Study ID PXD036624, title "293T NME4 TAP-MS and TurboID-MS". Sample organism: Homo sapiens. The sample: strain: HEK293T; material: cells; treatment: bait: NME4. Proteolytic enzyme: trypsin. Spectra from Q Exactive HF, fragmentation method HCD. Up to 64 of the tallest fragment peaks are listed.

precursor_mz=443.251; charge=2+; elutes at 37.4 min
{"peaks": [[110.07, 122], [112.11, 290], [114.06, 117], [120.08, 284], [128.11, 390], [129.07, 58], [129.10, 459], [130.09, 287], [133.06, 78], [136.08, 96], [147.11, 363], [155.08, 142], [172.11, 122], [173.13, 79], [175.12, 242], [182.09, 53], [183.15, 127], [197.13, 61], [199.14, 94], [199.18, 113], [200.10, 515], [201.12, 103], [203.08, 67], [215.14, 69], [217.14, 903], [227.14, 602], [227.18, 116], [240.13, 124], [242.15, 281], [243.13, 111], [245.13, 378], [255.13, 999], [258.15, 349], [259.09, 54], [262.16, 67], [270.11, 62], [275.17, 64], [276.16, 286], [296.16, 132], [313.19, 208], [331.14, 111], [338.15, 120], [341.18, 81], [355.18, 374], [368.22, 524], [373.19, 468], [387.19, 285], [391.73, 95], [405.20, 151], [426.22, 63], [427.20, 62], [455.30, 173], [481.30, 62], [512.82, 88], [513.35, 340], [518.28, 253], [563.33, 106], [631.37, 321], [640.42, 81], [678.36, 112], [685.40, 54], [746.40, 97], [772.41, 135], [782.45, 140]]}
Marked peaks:
y1: 147.11
y2: 276.16
y3: 405.20
y4: 518.28
y5: 631.37
y6: 746.40
b2: 255.13
b3: 368.22
b4: 481.30
y1-H2O: 129.10
y1-NH3: 130.09
y2-H2O: 258.15
y3-H2O: 387.19
a1: 112.11
a2: 227.14
Ranked matches: {"[Delta:H(2)C(2)]-LDLLEEK": "90%"}
Modified residues: an acetaldehyde adduct on the N-terminus | Matched intensity: 40% | Backbone bonds with an ion: 6 of 6 | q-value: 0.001 | Protein's organism: Homo sapiens | Neutral mass: 884.487 Da | Order taken from the database: none